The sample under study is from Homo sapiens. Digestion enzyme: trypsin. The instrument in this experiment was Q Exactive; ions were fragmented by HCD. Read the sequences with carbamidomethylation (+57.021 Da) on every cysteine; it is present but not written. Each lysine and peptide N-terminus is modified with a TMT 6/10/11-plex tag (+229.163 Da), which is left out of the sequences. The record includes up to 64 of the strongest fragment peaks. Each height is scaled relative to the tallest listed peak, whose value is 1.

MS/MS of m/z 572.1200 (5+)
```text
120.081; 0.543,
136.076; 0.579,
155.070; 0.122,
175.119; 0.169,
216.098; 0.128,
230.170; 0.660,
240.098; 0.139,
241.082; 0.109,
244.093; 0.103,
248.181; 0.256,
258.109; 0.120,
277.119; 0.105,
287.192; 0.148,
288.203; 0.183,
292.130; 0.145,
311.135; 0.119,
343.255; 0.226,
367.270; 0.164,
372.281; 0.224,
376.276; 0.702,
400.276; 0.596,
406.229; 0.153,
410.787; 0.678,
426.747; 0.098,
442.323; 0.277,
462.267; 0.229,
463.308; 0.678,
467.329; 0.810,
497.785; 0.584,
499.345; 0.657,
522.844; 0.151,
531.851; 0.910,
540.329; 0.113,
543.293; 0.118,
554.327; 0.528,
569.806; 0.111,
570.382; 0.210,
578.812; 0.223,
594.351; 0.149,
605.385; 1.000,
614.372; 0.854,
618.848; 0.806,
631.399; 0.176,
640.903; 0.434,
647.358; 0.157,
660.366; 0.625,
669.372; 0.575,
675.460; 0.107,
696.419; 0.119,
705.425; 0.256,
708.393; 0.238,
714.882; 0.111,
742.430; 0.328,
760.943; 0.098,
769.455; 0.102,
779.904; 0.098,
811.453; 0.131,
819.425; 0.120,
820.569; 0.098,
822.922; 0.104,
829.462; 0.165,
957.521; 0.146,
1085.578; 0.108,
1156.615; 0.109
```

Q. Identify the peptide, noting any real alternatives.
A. GIVDQSQQAYQEAFEISKK
Probability correct: 0.99
Other possibilities: none close

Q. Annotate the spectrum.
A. 120.081 = imm(F), 136.076 = imm(Y), 216.098 = int QS, 230.170 = whole tag, 240.098 = int QE-H2O, 244.093 = int DQ, 258.109 = int QE, 277.119 = int FE, 287.192 = b1, 292.130 = int YQ, 367.270 = y2++, 372.281 = a2, 376.276 = y1, 400.276 = b2, 410.787 = y3++, 467.329 = y4++, 499.345 = b3, 522.844 = y5-H2O++, 531.851 = y5++, 605.385 = y6++, 614.372 = b4, 640.903 = y7++, 696.419 = y8-H2O++, 705.425 = y8++, 742.430 = b5, 760.943 = y9-NH3++, 769.455 = y9++, 811.453 = b6-H2O, 820.569 = y3, 829.462 = b6, 957.521 = b7, 1085.578 = b8, 1156.615 = b9

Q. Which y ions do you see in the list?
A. y1, y2, y3, y4, y5, y6, y7, y8 and y9.